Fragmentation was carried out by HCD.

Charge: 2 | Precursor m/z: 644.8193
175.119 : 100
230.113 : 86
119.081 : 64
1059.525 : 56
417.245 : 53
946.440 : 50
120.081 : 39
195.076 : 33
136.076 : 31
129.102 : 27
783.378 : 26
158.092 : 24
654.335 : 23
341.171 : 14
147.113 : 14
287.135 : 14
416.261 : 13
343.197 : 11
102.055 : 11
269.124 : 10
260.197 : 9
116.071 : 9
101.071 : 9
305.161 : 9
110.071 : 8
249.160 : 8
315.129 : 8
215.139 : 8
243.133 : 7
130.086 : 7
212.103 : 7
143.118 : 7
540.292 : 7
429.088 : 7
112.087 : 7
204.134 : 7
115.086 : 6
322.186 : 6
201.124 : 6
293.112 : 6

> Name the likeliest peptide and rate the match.
1) TQLYENAFFR, 99%

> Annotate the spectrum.
175.119: y1
230.113: b2
1059.525: y8
946.440: y7
120.081: immonium F
136.076: immonium Y
783.378: y6
158.092: y1-NH3
654.335: y5
343.197: b3
102.055: immonium E
101.071: immonium Q
305.161: y2-NH3
315.129: int. ENA
212.103: b2-H2O
540.292: y4
112.087: immonium R-NH3
322.186: y2
293.112: int. YE

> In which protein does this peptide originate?
Plasma kallikrein (KLKB1, P03952), residues 23 to 32.